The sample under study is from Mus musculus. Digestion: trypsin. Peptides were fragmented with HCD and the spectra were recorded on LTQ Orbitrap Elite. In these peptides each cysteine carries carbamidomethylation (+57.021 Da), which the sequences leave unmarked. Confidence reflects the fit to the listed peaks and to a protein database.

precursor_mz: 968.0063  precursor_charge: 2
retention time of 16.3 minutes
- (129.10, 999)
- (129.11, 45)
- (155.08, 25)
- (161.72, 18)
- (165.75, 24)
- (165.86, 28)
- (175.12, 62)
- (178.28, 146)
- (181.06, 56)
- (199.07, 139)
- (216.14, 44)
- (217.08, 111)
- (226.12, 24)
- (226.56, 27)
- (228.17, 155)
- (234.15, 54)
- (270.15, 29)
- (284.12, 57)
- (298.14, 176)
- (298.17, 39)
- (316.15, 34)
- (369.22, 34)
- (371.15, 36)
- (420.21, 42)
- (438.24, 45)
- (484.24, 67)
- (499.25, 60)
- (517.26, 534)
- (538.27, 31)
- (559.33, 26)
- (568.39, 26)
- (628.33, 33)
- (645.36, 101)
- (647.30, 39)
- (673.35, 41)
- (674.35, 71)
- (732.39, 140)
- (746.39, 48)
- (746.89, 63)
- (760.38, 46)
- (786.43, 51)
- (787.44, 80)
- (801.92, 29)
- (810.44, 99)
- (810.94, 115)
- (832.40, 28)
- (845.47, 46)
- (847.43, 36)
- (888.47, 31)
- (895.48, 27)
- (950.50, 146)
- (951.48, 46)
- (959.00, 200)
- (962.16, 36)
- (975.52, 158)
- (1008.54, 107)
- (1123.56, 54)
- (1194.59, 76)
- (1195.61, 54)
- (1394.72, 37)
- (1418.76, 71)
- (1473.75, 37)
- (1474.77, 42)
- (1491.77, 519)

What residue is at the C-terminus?
It is lysine (K).

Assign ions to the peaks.
234.15 [y2 +SK]; 420.21 [y4 +GE]; 517.26 [y5 +P]; 645.36 [y6 +K]; 732.39 [y7 +S]; 845.47 [y8 +L]; 1008.54 [y9 +Y]; 1123.56 [y10 +D]; 1194.59 [y11 +A]; 1394.72 [y13 +SL]; 1491.77 [y14 +P]; 746.39 [y14 2+]; 810.44 [y15 2+ +K]; 217.08 [b2 +ES]; 316.15 [b3 +V]; 628.33 [b6 +KPS]; 1418.76 [b13]; 129.10 [y1-H2O]; 216.14 [y2-H2O]; 499.25 [y5-H2O]; 1473.75 [y14-H2O]; 801.92 [y15-NH3 2+]; 199.07 [b2-H2O]; 298.14 [b3-H2O]; 959.00 [p-H2O 2+]; 155.08 [internal PG]; 228.17 [internal VK]; 284.12 [internal PGE]; 369.22 [internal PSLA]; 371.15 [internal PGES]; 484.24 [internal PSLAD]; 647.30 [internal PSLADY]; 746.89 [y14 2+ isotope]; 810.94 [y15 2+ isotope]

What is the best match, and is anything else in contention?
ESVKPSLADYLSKPGESK (confident, 99%)

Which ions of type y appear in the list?
y2, y4, y5, y6, y7, y8, y9, y10, y11, y13, y14 and y15.

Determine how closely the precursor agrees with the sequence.
The calculated m/z is 968.0071, so the error is -0.8 ppm.